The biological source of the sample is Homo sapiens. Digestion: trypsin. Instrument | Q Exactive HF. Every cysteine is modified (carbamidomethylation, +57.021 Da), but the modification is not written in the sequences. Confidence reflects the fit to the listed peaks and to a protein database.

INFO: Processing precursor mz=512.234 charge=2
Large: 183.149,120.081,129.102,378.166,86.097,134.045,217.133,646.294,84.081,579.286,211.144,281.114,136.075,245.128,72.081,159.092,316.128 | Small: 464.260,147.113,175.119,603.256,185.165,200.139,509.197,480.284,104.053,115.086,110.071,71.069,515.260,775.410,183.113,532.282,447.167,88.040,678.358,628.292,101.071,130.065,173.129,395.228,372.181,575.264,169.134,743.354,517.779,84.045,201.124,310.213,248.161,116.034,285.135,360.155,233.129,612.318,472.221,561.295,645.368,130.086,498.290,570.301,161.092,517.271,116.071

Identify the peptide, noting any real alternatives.
AKWEMPFD
P(correct): 95%
Competing matches: none in contention

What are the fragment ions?
84.045 E-18 immonium; 84.081 K-17 immonium; 88.040 D immonium; 104.053 M immonium; 116.034 y1-18; 120.081 F immonium; 134.045 y1; 159.092 W immonium; 183.113 b2-17; 200.139 b2; 281.114 y2; 360.155 y3-18; 372.181 b6^2; 378.166 y3; 447.167 WEM internal; 515.260 b4; 575.264 KWEM internal; 628.292 b5-18; 646.294 b5; 743.354 b6

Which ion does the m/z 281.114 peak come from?
m/z 281.114 = y2; the last 2 residues (FD), charge 1+.

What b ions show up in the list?
b2, b4, b5 and b6.

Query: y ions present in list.
y1, y2 and y3.

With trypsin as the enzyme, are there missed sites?
No cut occurred after K2, so the count is 1.